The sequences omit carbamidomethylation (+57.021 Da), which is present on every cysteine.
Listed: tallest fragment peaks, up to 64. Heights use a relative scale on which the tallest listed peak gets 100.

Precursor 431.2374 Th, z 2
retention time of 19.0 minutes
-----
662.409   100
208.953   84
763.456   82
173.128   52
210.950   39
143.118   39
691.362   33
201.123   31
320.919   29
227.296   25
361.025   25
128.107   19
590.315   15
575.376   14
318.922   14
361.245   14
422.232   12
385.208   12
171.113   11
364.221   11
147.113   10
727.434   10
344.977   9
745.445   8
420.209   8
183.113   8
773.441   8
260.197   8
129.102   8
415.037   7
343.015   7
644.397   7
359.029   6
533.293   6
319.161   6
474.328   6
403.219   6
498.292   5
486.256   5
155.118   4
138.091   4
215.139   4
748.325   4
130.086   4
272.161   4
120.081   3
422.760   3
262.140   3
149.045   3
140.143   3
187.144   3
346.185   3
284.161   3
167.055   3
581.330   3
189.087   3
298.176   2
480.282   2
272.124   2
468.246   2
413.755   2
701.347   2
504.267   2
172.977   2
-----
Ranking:
1) GLTGLTGDK, 0.99
Modified residues: none
Calculated monoisotopic mass: 860.4603 Da
Intensity explained: 18%
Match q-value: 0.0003
Species: Homo sapiens
Explained peaks: y1 at 147.113; y2 at 262.140; y3 at 319.161; y4 at 420.209; y5 at 533.293; y6 at 590.315; y7 at 691.362; y7++ at 346.185; b2 at 171.113; b3 at 272.161; y1-H2O at 129.102; y1-NH3 at 130.086; a2 at 143.118; precursor-H2O++ at 422.232
Likely also present: VTSTLTIK [z=2] - b2 at 201.123; y2 at 260.197; y3 at 361.245; y4 at 474.328; y5 at 575.376; y6 at 662.409; y7 at 763.456

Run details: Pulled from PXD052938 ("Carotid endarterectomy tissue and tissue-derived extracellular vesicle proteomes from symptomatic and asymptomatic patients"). The sample was prepared from Homo sapiens. The peptides result from digestion with trypsin. Instrument: Orbitrap Exploris 480; fragmentation: HCD.